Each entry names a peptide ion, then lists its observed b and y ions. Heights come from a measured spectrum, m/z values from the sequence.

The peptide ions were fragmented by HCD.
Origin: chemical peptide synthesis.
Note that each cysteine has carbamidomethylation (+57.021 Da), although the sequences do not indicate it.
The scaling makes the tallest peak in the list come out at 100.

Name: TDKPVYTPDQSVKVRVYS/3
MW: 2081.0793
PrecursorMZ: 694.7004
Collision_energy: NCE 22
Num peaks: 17
217.08 2 b2
345.18 15 b3
533.31 8 y9(2+)
541.30 3 b5
623.35 8 y5
639.35 6 y11(2+)
666.33 2 b12(2+)
689.87 5 y12(2+)
704.36 2 b6
751.45 3 y6
771.40 10 y13(2+)
805.41 2 b7
820.94 4 y14(2+)
869.46 100 y15(2+)
933.51 2 y16(2+)
1017.49 3 b9
1277.68 1 y11

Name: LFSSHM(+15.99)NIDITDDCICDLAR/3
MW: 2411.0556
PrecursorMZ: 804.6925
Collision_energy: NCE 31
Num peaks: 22
175.12 22 y1
246.16 16 y2
261.16 24 b2
348.19 3 b3
359.24 25 y3
374.19 3 y6(2+)
454.21 3 y7(2+)
474.27 21 y4
531.24 19 b9(2+)
572.28 3 b5
634.30 100 y5
638.31 3 b11(2+)
719.32 8 b6
747.38 40 y6
833.36 14 b7
907.41 31 y7
946.45 15 b8
1022.44 35 y8
1061.47 45 b9
1137.47 40 y9
1174.56 14 b10
1238.51 33 y10

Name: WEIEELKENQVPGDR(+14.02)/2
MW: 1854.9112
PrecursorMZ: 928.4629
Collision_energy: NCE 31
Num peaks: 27
189.13 8 y1
316.13 14 b2
361.18 1 y3
429.21 4 b3
458.24 33 y4
528.78 2 y9(2+)
557.30 5 y5
558.26 3 b4
585.32 2 y10(2+)
649.84 2 y11(2+)
685.36 3 y6
687.30 5 b5
714.36 4 y12(2+)
770.90 12 y13(2+)
799.41 9 y7
800.38 5 b6
835.42 3 y14(2+)
928.48 100 b7
1056.54 16 y9
1057.52 5 b8
1169.63 9 y10
1171.56 1 b9
1298.67 6 y11
1299.62 3 b10
1398.69 5 b11
1427.71 5 y12
1540.80 2 y13

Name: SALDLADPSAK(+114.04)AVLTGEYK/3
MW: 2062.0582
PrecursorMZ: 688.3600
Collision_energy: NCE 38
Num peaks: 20
147.11 44 y1
159.08 100 b2
310.18 81 y2
387.19 51 b4
439.22 6 y3
496.24 50 y4
500.27 14 b5
571.31 16 b6
597.29 83 y5
640.85 6 y11(2+)
686.34 8 b7
689.37 98 y12(2+)
710.37 92 y6
783.39 9 b8
809.44 61 y7
880.48 95 y8
1122.62 23 y9
1193.65 25 y10
1280.68 20 y11
1377.74 29 y12

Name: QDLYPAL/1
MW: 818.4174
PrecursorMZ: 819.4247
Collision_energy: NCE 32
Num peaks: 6
203.14 5 y2
244.09 52 b2
300.19 57 y3
357.18 100 b3
463.26 14 y4
520.24 6 b4

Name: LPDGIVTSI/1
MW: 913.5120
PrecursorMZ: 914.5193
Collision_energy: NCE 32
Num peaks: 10
211.14 8 b2
219.13 7 y2
320.18 4 y3
326.17 7 b3
383.19 100 b4
496.28 57 b5
595.34 33 b6
696.39 8 b7
783.42 11 b8
801.44 21 y8

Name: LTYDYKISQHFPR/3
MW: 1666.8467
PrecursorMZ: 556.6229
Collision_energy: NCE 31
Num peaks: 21
175.12 7 y1
215.14 27 b2
272.17 21 y2
278.65 5 y4(2+)
386.20 4 y6(2+)
419.24 18 y3
442.74 5 y7(2+)
493.23 2 b4
506.79 15 y8(2+)
556.30 30 y4
588.32 49 y9(2+)
645.83 40 y10(2+)
684.36 9 y5
727.36 100 y11(2+)
771.39 42 y6
777.89 62 y12(2+)
784.39 4 b6
884.47 29 y7
1012.57 9 y8
1175.63 2 y9
1290.66 2 y10

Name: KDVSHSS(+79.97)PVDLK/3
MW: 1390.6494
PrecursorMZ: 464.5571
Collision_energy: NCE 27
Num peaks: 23
147.11 29 y1
244.13 2 b2
260.20 100 y2
284.15 7 b5(2+)
286.18 2 y5(2+)
327.66 2 b6(2+)
343.20 4 b3
375.22 7 y3
411.16 4 b7(2+)
430.23 4 b4
481.72 4 y8(2+)
525.24 7 y9(2+)
566.74 59 b10(2+)
571.34 24 y5
574.77 11 y10(2+)
623.28 6 b11(2+)
632.28 29 y11(2+)
654.32 1 b6
738.34 2 y6
821.32 2 b7
825.38 5 y7
1049.47 1 y9
1132.47 2 b10

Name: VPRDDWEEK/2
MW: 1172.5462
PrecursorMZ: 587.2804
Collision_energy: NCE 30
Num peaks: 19
147.11 49 y1
197.13 1 b2
276.16 51 y2
353.23 2 b3
385.19 2 b6(2+)
405.20 6 y3
449.71 6 b7(2+)
468.26 8 b4
514.23 5 b8(2+)
537.75 36 y8(2+)
583.28 66 b5
591.28 29 y4
706.30 4 y5
769.36 27 b6
821.33 5 y6
898.41 100 b7
977.43 3 y7
1027.45 54 b8
1074.49 6 y8

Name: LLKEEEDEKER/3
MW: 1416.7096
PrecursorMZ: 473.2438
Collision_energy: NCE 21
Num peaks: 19
175.12 2 y1
216.63 2 y3(2+)
227.18 13 b2
281.15 27 y4(2+)
304.16 2 y2
338.67 6 y5(2+)
403.19 5 y6(2+)
432.26 2 y3
467.71 3 y7(2+)
484.31 2 b4
532.23 17 y8(2+)
561.30 1 y4
596.28 100 y9(2+)
613.36 2 b5
622.31 2 b10(2+)
652.82 20 y10(2+)
676.33 1 y5
742.40 1 b6
857.43 13 b7

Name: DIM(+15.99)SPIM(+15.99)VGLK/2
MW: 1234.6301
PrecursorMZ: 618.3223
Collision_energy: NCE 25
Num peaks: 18
147.11 6 y1
229.12 25 b2
317.22 10 y3
376.15 56 b3
387.23 5 y7(2+)
416.29 7 y4
463.19 14 b4
504.27 99 y9(2+)
560.81 7 y10(2+)
563.32 5 y5
673.32 1 b6
676.41 4 y6
773.46 74 y7
820.36 1 b7
860.49 100 y8
919.43 3 b8
1007.53 40 y9
1089.53 3 b10

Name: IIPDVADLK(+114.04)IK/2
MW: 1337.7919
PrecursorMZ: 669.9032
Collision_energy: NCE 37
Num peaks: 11
147.11 13 y1
227.18 18 b2
260.20 14 y2
502.33 48 y3
556.82 45 y9(2+)
615.42 55 y4
730.45 55 y5
801.48 100 y6
900.55 68 y7
1015.58 79 y8
1112.63 71 y9